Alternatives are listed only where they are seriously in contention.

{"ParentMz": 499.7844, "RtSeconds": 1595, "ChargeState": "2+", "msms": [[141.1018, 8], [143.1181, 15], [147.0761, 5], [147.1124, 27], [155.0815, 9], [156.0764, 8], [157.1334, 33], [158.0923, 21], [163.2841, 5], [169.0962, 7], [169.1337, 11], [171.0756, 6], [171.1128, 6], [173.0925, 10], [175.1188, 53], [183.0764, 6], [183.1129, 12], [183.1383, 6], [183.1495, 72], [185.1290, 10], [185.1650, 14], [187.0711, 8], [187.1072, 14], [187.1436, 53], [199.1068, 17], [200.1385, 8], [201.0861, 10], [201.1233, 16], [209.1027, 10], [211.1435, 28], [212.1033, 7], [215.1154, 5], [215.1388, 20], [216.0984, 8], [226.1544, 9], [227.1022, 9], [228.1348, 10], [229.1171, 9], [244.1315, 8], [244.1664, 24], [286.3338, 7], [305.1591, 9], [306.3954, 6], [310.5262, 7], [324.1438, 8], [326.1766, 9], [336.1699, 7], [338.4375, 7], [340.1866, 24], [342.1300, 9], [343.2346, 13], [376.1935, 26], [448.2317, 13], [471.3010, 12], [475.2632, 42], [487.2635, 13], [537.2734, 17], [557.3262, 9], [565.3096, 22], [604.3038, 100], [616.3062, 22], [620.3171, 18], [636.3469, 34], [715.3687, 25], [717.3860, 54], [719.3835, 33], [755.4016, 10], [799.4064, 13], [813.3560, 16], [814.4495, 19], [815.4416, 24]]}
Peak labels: 157.1334 a2 | 158.0923 y1-NH3 | 175.1188 y1 | 185.1290 b2 | 215.1154 y2-NH3 | 244.1315 internal-VSG | 340.1866 internal-PIE | 376.1935 y4 | 475.2632 y5 | 604.3038 y6 | 717.3860 y7 | 814.4495 y8
Likeliest peptide: IAPIEVSGGR, firm
Mods: none | Measured neutral mass: 997.554 Da | Specificity: one end was not made by the enzyme | Residues whose order the peaks leave open: I1-A2, S7-G9

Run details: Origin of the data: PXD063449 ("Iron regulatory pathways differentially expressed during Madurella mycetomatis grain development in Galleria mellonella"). This one is from Madurella mycetomatis. Sample conditions: strain: MM55; material: mycelia; treatment: iron limitation; time: 7 days; medium: iron-deplete yeast nitrogen base with glucose and glutamine, pH 6.5; extract: SDS lysate, FASP tryptic digest. The proteins underwent trypsin digestion. The fragmentation method was HCD, and the measurements were made on Q Exactive.